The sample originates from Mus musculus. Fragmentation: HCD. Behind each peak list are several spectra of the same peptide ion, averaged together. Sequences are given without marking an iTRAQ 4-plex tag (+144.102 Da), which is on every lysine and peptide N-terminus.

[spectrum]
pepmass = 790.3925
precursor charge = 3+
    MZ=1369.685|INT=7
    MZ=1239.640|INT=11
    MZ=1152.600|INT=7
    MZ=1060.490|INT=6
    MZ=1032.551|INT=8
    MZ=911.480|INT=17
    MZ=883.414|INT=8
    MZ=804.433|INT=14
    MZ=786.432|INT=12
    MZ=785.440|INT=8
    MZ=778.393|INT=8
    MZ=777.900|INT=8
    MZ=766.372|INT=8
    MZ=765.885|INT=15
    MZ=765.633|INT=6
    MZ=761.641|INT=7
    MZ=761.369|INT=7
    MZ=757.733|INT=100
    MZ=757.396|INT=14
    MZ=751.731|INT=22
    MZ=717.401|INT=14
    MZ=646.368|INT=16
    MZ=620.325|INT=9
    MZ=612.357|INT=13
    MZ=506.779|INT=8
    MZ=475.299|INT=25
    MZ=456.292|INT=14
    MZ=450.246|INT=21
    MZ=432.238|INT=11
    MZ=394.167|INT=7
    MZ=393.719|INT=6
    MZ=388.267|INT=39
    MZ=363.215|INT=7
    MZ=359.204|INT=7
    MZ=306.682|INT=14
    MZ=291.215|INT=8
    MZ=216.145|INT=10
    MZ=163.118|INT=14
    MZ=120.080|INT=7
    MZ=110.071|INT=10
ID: AFSPVASVESAS[+79.9663]GETLHSPK
Assignment confidence: likely
Next best: AFSPVASVES[+79.9663]ASGETLHSPK (unlikely); AFSPVASVESASGET[+79.9663]LHSPK (unlikely)
These differ only in where the modification sits.
Protein: Alpha-2-HS-glycoprotein (Ahsg, P29699) | Location: 303-322 | Taxon: Mus musculus
Identified fragments under the best match: {"immonium H": 110.071, "immonium F": 120.080, "b1": 216.145, "y1": 291.215, "y4^2": 306.682, "b2": 363.215, "y2": 388.267, "b3-H2O": 432.238, "b3": 450.246, "y3": 475.299, "y8^2": 506.779, "y4": 612.357, "y11-H3PO4^2": 620.325, "b5": 646.368, "b6": 717.401, "parent-H3PO4^3": 757.733, "y14-H3PO4^2": 777.900, "y14-H3PO4^2 M+1": 778.393, "b7-H2O": 786.432, "b7": 804.433, "y17-H3PO4^2": 911.480, "b9": 1032.551, "y10-H3PO4": 1152.600, "y11-H3PO4": 1239.640}